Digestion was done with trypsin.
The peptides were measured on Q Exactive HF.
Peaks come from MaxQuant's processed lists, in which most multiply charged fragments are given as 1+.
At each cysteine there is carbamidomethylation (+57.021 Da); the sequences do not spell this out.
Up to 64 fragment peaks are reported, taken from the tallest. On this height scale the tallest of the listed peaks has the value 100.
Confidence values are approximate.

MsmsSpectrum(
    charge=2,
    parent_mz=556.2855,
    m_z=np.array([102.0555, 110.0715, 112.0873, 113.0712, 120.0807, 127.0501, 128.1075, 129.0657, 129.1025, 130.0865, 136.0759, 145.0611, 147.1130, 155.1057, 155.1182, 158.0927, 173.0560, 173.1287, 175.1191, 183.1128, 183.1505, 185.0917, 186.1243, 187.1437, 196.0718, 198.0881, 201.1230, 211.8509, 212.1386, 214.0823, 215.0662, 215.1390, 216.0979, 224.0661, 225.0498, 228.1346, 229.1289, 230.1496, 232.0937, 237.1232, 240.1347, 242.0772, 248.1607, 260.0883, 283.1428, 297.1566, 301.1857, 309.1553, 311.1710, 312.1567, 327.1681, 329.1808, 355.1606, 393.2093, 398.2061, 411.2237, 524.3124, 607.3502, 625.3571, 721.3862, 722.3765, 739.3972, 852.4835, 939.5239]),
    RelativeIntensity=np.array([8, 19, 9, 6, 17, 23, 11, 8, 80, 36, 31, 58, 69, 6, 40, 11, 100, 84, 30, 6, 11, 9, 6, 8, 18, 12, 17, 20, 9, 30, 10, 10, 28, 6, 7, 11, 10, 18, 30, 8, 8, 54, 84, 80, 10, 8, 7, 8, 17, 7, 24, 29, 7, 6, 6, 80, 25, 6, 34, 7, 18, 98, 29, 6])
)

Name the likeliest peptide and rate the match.
DGSINTLYTK
Conf.: 0.99
Close rivals: n/a

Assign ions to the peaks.
129.1025 y1-H2O, 130.0865 y1-NH3, 136.0759 imm. Y, 145.0611 a2, 147.1130 y1, 173.0560 b2, 173.1287 internal SI-CO, 183.1128 internal SI-H2O, 187.1437 internal TL-CO, 198.0881 internal NT-H2O, 201.1230 internal SI, 215.1390 internal TL, 216.0979 internal NT, 228.1346 internal IN, 230.1496 y2-H2O, 232.0937 a3, 242.0772 b3-H2O, 248.1607 y2, 260.0883 b3, 311.1710 internal INT-H2O, 329.1808 internal INT, 355.1606 b4-H2O, 393.2093 y3-H2O, 411.2237 y3, 524.3124 y4, 607.3502 y5-H2O, 625.3571 y5, 721.3862 y6-H2O, 722.3765 y6-NH3, 739.3972 y6, 852.4835 y7, 939.5239 y8